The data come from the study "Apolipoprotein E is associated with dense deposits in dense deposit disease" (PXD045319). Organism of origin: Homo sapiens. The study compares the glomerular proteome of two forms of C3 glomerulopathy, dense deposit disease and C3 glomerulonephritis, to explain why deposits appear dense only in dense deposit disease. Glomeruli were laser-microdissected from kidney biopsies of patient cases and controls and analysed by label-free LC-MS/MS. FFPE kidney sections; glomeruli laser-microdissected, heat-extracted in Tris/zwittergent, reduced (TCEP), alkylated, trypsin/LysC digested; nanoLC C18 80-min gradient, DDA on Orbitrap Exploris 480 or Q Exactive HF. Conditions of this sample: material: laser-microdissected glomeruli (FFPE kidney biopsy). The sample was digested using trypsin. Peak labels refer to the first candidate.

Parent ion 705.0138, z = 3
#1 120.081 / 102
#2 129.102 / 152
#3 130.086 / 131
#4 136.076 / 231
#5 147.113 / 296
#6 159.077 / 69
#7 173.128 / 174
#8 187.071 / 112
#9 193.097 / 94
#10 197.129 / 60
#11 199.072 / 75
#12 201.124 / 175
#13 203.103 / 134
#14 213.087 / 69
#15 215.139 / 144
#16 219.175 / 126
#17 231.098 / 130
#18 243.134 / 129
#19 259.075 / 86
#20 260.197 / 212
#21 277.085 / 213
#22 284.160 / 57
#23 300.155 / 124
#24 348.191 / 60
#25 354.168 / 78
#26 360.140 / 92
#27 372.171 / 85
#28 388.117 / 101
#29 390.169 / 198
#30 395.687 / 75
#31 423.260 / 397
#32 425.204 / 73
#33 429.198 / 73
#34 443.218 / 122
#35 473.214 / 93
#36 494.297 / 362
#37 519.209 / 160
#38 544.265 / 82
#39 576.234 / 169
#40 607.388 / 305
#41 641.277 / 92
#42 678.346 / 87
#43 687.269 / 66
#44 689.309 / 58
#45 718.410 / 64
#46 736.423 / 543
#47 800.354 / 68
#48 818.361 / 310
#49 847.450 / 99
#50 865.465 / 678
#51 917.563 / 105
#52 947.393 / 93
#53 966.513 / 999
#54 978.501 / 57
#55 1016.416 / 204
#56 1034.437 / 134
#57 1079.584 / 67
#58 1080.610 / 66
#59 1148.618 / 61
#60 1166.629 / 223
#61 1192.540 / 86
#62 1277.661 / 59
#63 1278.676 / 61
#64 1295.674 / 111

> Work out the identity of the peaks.
129.102  y1-H2O
130.086  y1-NH3
136.076  imm(Y)
147.113  y1
159.077  a2
173.128  internal SL-CO
187.071  b2
197.129  internal LT-H2O
201.124  internal SL
203.103  internal TE-CO
213.087  internal TE-H2O
215.139  internal LT
231.098  internal TE
243.134  internal LE
259.075  internal EM(+15.99)-H2O
260.197  y2
277.085  internal EM(+15.99)
300.155  b3
348.191  internal LAY
360.140  internal TEE
390.169  internal LEM(+15.99)
423.260  y3
429.198  b4
494.297  y4
519.209  internal LEM(+15.99)Q(+0.98)
576.234  b5
641.277  b6-CH4SO
687.269  b6-H2O
718.410  y6-H2O
736.423  y6
800.354  b7-H2O
818.361  b7
847.450  y7-H2O
865.465  y7
947.393  b8
966.513  y8
1016.416  b9-H2O
1034.437  b9
1148.618  y10-H2O
1166.629  y10
1277.661  y11-H2O
1295.674  y11

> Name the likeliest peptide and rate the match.
ADLEM(+15.99)Q(+0.98)IESLTEELAYLK
Reliability: 0.98